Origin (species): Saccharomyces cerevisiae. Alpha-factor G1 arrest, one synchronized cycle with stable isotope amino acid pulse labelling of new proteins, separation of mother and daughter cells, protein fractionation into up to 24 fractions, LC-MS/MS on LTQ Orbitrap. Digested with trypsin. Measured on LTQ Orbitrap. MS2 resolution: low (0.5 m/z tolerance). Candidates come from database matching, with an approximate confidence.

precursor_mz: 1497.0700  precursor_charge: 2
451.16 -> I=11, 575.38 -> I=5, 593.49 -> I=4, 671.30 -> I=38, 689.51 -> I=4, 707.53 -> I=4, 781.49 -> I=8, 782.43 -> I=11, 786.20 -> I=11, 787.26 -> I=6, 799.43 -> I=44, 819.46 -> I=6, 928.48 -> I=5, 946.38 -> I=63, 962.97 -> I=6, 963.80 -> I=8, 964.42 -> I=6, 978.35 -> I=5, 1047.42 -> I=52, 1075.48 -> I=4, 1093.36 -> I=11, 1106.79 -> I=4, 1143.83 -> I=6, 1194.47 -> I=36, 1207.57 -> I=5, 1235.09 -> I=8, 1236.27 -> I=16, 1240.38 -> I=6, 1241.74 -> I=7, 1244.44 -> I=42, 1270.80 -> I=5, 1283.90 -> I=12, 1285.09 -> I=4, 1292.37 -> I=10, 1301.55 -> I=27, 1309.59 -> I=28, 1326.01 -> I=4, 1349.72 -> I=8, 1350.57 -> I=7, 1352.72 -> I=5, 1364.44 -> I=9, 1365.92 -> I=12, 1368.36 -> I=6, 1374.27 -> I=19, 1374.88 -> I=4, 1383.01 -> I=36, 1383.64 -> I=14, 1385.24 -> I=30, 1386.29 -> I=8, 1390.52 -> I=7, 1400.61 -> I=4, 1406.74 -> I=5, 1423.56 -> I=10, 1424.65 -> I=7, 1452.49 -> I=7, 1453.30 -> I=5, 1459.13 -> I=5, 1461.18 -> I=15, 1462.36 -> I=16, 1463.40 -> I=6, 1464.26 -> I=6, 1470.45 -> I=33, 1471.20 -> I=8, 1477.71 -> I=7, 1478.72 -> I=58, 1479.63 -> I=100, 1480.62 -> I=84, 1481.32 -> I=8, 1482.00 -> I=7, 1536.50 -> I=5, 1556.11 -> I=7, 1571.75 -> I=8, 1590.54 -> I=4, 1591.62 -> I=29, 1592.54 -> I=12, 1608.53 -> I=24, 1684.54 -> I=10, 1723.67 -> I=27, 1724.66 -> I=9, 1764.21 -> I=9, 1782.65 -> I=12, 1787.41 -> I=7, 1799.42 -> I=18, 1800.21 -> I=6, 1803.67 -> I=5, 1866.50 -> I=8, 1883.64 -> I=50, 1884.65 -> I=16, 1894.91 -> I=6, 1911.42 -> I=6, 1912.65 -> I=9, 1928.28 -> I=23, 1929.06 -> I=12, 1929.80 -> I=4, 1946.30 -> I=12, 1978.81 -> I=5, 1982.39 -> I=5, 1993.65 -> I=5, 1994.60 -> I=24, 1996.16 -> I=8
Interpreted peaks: 1480.62 = y13; 946.38 = y8; 1047.42 = y9; 1883.64 = y16; 799.43 = y7; 1244.44 = y21++; 671.30 = y6; 1383.01 = y23++; 1194.47 = y10; 1385.24 = b11; 1591.62 = y14-NH3; 1309.59 = y11; 1301.55 = y22++; 1723.67 = y15; 1994.60 = y17-H2O; 1608.53 = y14; 1799.42 = b15; 1884.65 = y16 iso1; 1592.54 = y14-NH3 iso1; 1782.65 = b15-NH3; 451.16 = y4; 1093.36 = b9-NH3; 1684.54 = b14; 1423.56 = y12; 1292.37 = y11-NH3 or y22-H2O++; 1724.66 = y15 iso1; 1386.29 = b11 iso1; 1424.65 = y12 iso1; 964.42 = b8-NH3; 1368.36 = b11-NH3; 928.48 = y8-H2O; 575.38 = b5-H2O; 1590.54 = y14-H2O
Possible identities: {"EVYNSNNC(+57.02)EC(+57.02)DQGNDFTFQGYSC(+57.02)GK": "99%"}
PTMs: carbamidomethylation on C8, carbamidomethylation on C10 and carbamidomethylation on C23
Formula: C122H173N35O48S3
Backbone bonds with an ion: 15 of 24
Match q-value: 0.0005
Measured neutral mass: 2992.125 Da